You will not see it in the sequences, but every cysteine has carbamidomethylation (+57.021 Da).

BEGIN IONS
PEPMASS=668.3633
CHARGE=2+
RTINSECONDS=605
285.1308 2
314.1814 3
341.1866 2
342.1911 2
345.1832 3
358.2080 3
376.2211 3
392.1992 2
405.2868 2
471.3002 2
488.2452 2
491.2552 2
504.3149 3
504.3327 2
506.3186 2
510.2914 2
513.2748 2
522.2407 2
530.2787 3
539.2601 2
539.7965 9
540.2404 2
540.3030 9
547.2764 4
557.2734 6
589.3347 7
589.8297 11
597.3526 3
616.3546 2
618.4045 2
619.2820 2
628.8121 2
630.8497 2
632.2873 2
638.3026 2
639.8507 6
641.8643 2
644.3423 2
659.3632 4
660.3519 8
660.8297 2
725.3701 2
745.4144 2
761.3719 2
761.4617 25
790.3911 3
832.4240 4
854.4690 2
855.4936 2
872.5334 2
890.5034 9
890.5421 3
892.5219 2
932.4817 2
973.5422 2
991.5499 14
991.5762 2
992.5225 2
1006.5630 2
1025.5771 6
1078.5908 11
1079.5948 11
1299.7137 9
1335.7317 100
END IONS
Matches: {"GTVSTEGSIKQTK": "near certain"}
Molecular formula: C55H98N16O22
Calculated monoisotopic mass: 1334.7042 Da
Share of listed intensity explained: 66%
Bonds covered: 9 of 12
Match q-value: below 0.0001
Fragment annotation: 376.2211 = y3, 504.3149 = y4, 761.4617 = y7, 890.5034 = y8, 991.5499 = y9, 1078.5908 = y10, 539.7965 = y10(2+), 589.3347 = y11(2+), 639.8507 = y12(2+), 345.1832 = b4, 632.2873 = b7, 832.4240 = b9, 358.2080 = y3-H2O, 973.5422 = y9-H2O, 630.8497 = y12-H2O(2+), 557.2734 = b6-H2O, 659.3632 = prec-H2O(2+), 1335.7317 = prec, 471.3002 = internal-IKQT, 540.3030 = y10(2+)+i, 1079.5948 = y10+i

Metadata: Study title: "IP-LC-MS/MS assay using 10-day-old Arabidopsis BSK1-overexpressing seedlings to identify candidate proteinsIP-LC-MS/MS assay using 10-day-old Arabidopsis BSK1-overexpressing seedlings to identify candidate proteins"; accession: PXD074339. Derived from Arabidopsis thaliana. Experimental condition: material: seedlings; time: 10 days; extract: anti-GFP immunoprecipitation. enzyme=trypsin. Instrument: timsTOF Pro (fragmentation by CID).